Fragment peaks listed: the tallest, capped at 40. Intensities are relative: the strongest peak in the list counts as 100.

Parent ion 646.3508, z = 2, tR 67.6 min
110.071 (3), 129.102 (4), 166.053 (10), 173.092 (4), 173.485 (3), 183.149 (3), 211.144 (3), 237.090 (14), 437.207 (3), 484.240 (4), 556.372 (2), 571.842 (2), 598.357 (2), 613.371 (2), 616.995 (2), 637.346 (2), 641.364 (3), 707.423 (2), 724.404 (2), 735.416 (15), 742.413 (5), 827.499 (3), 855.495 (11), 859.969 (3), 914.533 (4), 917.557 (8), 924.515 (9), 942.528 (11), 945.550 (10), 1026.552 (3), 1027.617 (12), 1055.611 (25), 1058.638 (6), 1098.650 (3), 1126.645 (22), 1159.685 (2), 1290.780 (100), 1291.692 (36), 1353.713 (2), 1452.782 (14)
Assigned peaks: y1 at 166.05, y2-CH4SO at 173.09, y2 at 237.09, y4 at 437.21, a5 at 613.37, p-H2O^2 at 637.35, b5 at 641.36, b6-H2O at 724.40, b6 at 742.41, a7 at 827.50, b7 at 855.50, a8 at 914.53, b8-H2O at 924.52, b8 at 942.53, a9 at 1027.62, b9 at 1055.61, a10 at 1098.65, b10 at 1126.65, p at 1291.69
Call: RLIEETISIAM(ox)
Probability correct: 99%
Close rivals: -
Theoretical neutral mass: 1290.6853 Da; Intensity explained: 49%; Cleavages seen: 6 of 10; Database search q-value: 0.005; Precursor neutral mass: 1290.687 Da; Residues the ladder does not order: R1-E5
Apparently also in the isolation window: KLQEVHPLLTL, 2+, precursor 645.89. Ions: y5 at 556.37, b5 at 598.36, b6 at 735.42, b8 at 945.55, b9 at 1058.64, b10 at 1159.69

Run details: The material is from Homo sapiens. Sample conditions: run type: fraction series; strain: SK-N-MC expressing HLA-A*02:01; material: cells; health: Ewing sarcoma; treatment: untreated; extract: HLA class I peptides (bb7.2 immunoprecipitation); fraction: 10. Digestion enzyme: none used. Tandem mass spectra were obtained on Orbitrap Fusion.